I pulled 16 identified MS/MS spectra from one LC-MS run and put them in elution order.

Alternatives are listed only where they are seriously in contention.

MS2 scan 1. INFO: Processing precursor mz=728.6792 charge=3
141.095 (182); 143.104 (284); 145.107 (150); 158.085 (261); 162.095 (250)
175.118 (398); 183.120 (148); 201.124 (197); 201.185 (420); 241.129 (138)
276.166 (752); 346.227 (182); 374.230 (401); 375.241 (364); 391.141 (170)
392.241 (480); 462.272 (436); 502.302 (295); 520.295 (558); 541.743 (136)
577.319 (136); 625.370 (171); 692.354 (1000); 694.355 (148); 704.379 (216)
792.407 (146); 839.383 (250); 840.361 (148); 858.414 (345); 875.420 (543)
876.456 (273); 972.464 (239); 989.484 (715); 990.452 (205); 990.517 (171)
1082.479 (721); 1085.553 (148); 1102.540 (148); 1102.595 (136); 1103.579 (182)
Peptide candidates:
* [+304.2054]-SQGDM[+15.9949]QDLNGNNQSVTR (near certain)
Explained peaks:
mz,ion
692.354,b4
276.166,y2
1082.479,b7
989.484,y9
520.295,b2
875.420,y8
392.241,b1
462.272,y4
175.118,y1
375.241,y3
858.414,y8-NH3
502.302,b2-H2O
839.383,b5
972.464,y9-NH3
704.379,y6
201.124,int. VT
1102.540,y10
1085.553,y10-NH3
577.319,b3

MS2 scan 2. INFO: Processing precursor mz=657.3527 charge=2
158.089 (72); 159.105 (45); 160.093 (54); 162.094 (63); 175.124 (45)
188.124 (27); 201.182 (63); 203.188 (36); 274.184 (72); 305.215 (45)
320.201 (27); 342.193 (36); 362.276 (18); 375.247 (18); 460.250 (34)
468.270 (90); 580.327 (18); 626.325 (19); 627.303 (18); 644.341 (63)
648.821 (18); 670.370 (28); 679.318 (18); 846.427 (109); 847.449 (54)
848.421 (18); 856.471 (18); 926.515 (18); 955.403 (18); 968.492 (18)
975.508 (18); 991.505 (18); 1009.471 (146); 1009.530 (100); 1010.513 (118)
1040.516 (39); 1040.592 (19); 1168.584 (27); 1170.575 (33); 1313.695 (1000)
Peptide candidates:
* [+304.2054]-YTTPSGEVR (near certain)
Explained peaks:
mz,ion
1313.695,precursor
846.427,y8
468.270,b1
158.089,y1-NH3
274.184,y2
644.341,y6
1040.516,b7
460.250,y4
670.370,b3
626.325,y6-H2O
627.303,y6-NH3

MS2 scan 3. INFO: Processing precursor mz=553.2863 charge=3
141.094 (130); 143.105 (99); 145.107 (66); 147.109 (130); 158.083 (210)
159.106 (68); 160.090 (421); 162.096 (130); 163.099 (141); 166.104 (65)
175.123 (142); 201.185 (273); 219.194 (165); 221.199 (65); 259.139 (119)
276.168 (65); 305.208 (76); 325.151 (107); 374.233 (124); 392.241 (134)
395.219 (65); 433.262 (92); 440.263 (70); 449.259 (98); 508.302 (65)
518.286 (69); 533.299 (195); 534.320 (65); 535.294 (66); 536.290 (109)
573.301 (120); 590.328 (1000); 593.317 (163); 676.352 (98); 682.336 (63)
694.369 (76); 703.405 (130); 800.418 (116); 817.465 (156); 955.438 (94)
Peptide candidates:
* [+304.2054]-SGSGTM[+15.9949]NLGGSLTR (near certain)
Explained peaks:
mz,ion
590.328,y6
533.299,y5
593.317,b4
817.465,y8
392.241,b1
703.405,y7
573.301,y6-NH3
259.139,y2-NH3
800.418,y8-NH3
536.290,b3
449.259,b2
676.352,b5-H2O
955.438,b7
305.208,tag ion
694.369,b5
518.286,b3-H2O
276.168,y2
508.302,a3

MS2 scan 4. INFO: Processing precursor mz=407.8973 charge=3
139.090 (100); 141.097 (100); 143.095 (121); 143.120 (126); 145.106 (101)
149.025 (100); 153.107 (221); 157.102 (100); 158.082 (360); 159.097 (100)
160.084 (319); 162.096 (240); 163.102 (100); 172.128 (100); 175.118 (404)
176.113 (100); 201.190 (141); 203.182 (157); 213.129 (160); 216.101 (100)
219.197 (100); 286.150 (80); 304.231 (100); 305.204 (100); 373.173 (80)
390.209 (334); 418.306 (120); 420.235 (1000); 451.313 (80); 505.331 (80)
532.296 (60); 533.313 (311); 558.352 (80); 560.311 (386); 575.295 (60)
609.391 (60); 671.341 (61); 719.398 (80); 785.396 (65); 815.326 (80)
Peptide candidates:
* [+304.2054]-DLEGLSQR (near certain)
Explained peaks:
mz,ion
420.235,b1
175.118,y1
560.311,y5
390.209,y3
533.313,b2
505.331,a2
286.150,y2-NH3
719.398,b4
671.341,y6-H2O

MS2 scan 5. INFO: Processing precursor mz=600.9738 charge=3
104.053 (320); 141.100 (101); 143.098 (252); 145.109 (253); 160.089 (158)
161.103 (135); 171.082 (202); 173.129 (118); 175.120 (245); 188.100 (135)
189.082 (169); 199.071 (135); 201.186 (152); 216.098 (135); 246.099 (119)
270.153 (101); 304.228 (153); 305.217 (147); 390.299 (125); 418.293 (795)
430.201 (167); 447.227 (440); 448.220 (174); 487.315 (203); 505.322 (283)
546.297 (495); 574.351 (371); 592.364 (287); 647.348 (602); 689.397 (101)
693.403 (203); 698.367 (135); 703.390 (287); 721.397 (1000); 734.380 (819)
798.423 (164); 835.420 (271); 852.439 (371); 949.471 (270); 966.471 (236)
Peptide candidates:
* [+304.2054]-LSSEMNTSTVNSAR (near certain)
Explained peaks:
mz,ion
721.397,b4
734.380,y7
418.293,b1
647.348,y6
546.297,y5
447.227,y4
574.351,b3-H2O
852.439,b5
104.053,imm. M
592.364,b3
703.390,b4-H2O
505.322,b2
835.420,y8
949.471,y9
175.120,y1
966.471,b6
487.315,b2-H2O
693.403,a4
430.201,y4-NH3
188.100,int. NT-CO
216.098,int. NT
390.299,a1

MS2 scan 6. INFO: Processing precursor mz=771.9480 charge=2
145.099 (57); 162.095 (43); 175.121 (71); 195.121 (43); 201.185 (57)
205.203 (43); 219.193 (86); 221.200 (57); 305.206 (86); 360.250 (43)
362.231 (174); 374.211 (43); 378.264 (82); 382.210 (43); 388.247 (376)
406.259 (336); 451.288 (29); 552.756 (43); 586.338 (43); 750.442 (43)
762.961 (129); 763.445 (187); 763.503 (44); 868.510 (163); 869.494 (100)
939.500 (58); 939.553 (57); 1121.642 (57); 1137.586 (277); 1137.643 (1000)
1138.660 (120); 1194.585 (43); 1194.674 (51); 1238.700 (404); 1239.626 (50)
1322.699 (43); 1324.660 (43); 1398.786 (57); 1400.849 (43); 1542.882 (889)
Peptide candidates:
* [+304.2054]-TPTAPAVNLAGAR (very likely)
Explained peaks:
mz,ion
1137.643,y12
406.259,b1
763.445,precursor-NH3^2
868.510,y9
762.961,precursor-H2O^2
378.264,a1
175.121,y1
939.553,y10
374.211,y4
382.210,int. PAVN

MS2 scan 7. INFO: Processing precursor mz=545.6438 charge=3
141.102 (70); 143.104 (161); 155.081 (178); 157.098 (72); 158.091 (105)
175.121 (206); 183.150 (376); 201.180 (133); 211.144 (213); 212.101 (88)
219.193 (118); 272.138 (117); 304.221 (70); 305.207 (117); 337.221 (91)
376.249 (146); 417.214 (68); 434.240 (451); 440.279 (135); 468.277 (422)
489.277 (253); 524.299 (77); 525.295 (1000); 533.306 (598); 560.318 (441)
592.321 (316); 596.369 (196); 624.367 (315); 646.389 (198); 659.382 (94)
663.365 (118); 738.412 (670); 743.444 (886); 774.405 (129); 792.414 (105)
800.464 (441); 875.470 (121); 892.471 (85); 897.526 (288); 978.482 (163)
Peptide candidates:
* [+304.2054]-YGVNPGPIVGTTR (near certain)
Explained peaks:
mz,ion
525.295,b2
743.444,y7
738.412,b4
533.306,y5
434.240,y4
800.464,y8
468.277,b1
183.150,int. PI-CO
624.367,b3
897.526,y9
211.144,int. PI
175.121,y1
646.389,y6
596.369,a3
155.081,int. PG
440.279,a1
875.470,b6-NH3
158.091,y1-NH3
157.098,int. GV
417.214,y4-NH3

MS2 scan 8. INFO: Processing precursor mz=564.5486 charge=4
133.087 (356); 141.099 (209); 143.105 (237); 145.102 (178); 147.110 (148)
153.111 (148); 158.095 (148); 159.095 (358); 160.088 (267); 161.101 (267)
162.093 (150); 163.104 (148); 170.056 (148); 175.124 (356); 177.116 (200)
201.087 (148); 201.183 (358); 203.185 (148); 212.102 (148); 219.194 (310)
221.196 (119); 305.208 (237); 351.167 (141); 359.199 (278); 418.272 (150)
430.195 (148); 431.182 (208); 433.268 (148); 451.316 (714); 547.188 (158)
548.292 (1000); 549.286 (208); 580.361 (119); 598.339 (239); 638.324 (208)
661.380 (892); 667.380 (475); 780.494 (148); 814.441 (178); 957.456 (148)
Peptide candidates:
* [+304.2054]-QDLPNAM[+15.9949]NAAEITDK[+304.2054] (very likely)
Explained peaks:
mz,ion
548.292,b2
661.380,b3
451.316,y1
667.380,y3
305.208,tag ion
433.268,b1

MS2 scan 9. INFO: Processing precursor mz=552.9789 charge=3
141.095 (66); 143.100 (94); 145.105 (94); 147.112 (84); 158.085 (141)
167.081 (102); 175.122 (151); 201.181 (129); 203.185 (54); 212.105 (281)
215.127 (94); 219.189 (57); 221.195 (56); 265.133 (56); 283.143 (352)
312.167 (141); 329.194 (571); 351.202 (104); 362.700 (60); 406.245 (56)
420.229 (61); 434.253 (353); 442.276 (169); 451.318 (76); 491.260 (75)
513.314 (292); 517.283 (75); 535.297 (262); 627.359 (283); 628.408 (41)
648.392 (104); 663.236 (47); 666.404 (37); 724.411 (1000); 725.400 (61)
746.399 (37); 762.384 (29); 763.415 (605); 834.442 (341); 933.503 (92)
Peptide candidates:
* [+304.2054]-ETIDAVPNAIPGR (near certain)
Explained peaks:
mz,ion
724.411,y7
763.415,b4
329.194,y3
434.253,b1
834.442,b5
513.314,y5
627.359,y6
212.105,int. PN
535.297,b2
442.276,y4
312.167,y3-NH3
648.392,b3
933.503,b6
517.283,b2-H2O

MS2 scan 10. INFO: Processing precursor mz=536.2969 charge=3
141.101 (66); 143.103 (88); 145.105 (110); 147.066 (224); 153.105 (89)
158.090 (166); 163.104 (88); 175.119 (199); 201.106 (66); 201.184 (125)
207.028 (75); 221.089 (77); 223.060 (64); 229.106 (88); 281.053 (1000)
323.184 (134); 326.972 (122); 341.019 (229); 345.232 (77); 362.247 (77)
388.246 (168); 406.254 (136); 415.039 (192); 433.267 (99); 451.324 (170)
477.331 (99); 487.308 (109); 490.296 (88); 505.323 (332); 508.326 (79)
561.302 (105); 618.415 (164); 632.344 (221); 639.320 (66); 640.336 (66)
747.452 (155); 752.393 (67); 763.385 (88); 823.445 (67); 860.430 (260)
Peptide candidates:
* [+304.2054]-TVIEPMASEGLR (near certain)
Explained peaks:
mz,ion
505.323,b2
860.430,y8
632.344,y6
175.119,y1
158.090,y1-NH3
618.415,b3
747.452,b4
406.254,b1
561.302,y5
477.331,a2
763.385,y7

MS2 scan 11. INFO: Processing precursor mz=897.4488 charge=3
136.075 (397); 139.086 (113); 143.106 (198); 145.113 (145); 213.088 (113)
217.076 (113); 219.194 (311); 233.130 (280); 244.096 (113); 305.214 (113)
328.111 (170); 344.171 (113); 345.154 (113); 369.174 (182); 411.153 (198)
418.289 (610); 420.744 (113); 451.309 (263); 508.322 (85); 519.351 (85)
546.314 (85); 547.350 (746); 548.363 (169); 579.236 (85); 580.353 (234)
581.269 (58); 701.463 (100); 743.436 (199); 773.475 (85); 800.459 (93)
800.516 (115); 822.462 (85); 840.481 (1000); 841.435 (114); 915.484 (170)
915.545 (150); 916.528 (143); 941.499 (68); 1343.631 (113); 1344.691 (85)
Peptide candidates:
* [+304.2054]-IEPGVDPDDTYNETPYEK[+304.2054] (very likely)
Explained peaks:
mz,ion
840.481,y4
547.350,b2
418.289,b1
136.075,imm. Y
580.353,y2
743.436,y3
213.088,int. DP
244.096,int. NE
305.214,tag ion
420.744,y4^2
519.351,a2
822.462,y4-H2O

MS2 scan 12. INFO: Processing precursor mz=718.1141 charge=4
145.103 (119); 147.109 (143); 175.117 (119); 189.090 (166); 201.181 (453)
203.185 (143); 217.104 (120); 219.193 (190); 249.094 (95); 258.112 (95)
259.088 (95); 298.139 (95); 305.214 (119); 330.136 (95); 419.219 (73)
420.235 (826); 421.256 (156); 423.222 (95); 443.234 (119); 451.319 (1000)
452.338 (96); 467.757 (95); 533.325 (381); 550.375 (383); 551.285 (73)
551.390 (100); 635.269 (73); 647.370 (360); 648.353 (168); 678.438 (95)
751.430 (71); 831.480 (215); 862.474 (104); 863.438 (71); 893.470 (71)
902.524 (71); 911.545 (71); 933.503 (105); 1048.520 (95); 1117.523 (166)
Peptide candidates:
* [+304.2054]-DLNSQADSLM[+15.9949]TSSAFDTSQVK[+304.2054] (very likely)
Explained peaks:
mz,ion
451.319,y1
420.235,b1
533.325,b2
647.370,b3
1117.523,b8-H2O
305.214,tag ion
933.503,b6
862.474,b5
678.438,y3
1048.520,b7

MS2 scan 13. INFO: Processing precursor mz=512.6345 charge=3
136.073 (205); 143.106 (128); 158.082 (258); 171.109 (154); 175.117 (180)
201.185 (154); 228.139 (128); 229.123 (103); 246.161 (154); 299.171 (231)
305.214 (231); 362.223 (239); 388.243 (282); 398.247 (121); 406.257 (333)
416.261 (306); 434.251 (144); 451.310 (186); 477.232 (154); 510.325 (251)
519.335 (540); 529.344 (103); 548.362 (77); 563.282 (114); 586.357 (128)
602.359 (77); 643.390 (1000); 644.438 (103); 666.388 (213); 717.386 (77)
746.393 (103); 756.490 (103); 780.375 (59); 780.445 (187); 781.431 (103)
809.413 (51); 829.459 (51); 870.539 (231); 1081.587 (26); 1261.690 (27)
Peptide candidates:
* [+304.2054]-TLM[+15.9949]NLGGLAVAR (near certain)
Explained peaks:
mz,ion
643.390,y7
519.335,b2
406.257,b1
416.261,y4
299.171,int. GGLA
666.388,b3
175.117,y1
586.357,y6
398.247,y4-H2O
529.344,y5

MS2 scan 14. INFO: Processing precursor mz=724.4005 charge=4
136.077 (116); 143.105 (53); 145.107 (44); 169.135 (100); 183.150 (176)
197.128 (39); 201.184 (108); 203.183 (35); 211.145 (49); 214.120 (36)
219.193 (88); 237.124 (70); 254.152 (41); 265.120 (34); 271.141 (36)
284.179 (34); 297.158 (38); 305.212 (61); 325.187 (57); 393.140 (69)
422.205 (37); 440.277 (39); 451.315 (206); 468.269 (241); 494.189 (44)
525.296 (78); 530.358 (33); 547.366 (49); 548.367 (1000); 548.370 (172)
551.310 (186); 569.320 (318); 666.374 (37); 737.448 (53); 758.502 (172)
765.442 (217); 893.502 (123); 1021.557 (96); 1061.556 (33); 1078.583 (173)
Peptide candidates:
* [+304.2054]-YTPVQQGPVGVNVTYGGDPIPK[+304.2054] (very likely)
Explained peaks:
mz,ion
569.320,b2
468.269,b1
765.442,b4
451.315,y1
551.310,b2-H2O
183.150,int. PI-CO
1078.583,b7
548.370,y2
758.502,y4
893.502,b5
136.077,imm. Y
1021.557,b6
237.124,int. TY-CO
393.140,int. YGGD
305.212,tag ion
325.187,int. PVQ
737.448,a4
211.145,int. PI
440.277,a1
197.128,int. PV
666.374,b3
214.120,int. VN
271.141,int. GVN
265.120,int. TY
530.358,y2-H2O
1061.556,b7-NH3

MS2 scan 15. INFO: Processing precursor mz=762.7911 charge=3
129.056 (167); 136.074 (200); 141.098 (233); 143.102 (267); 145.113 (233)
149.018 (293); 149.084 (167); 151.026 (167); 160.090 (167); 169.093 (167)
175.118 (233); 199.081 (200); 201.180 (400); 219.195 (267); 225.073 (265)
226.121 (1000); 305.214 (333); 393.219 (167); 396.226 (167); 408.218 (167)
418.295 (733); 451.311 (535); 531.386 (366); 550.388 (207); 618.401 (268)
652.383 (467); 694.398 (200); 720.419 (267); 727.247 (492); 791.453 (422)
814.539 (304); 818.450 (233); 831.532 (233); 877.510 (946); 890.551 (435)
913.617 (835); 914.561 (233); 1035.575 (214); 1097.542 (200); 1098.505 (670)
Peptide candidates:
* [+304.2054]-LLSPVVPQISAPQSNK[+304.2054] (near certain)
Explained peaks:
mz,ion
877.510,y5
913.617,b6
418.295,b1
451.311,y1
652.383,y3
531.386,b2
305.214,tag ion
814.539,b5
618.401,b3
1035.575,y7

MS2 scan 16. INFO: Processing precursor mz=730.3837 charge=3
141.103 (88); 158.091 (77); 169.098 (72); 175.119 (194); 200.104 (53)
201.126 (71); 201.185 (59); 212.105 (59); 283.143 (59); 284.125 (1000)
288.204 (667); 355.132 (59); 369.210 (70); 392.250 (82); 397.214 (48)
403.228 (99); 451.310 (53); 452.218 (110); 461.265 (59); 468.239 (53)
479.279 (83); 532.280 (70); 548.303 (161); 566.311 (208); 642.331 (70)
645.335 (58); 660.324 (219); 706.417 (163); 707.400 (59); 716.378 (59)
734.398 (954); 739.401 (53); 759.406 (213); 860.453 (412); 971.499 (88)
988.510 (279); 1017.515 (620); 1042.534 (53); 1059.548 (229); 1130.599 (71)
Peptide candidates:
* [+304.2054]-SSSPAPADIAQTVQEDLR (near certain)
Explained peaks:
mz,ion
284.125,int. PAD
734.398,b5
288.204,y2
1017.515,b8
860.453,y7
988.510,y8
1059.548,y9
660.324,y5
759.406,y6
566.311,b3
175.119,y1
548.303,b3-H2O
452.218,int. PAPAD
403.228,y3
141.103,int. PA-CO
479.279,b2
392.250,b1
158.091,y1-NH3
169.098,int. PA
201.126,int. TV
1130.599,b9
642.331,y5-H2O
532.280,y4
461.265,b2-H2O
716.378,b5-H2O
200.104,int. AQ
1042.534,y9-NH3

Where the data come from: Organism(s): Homo sapiens. Sample details: strain: Calu-3; material: cells. Digestion enzyme: trypsin. MS instrument: TripleTOF 5600.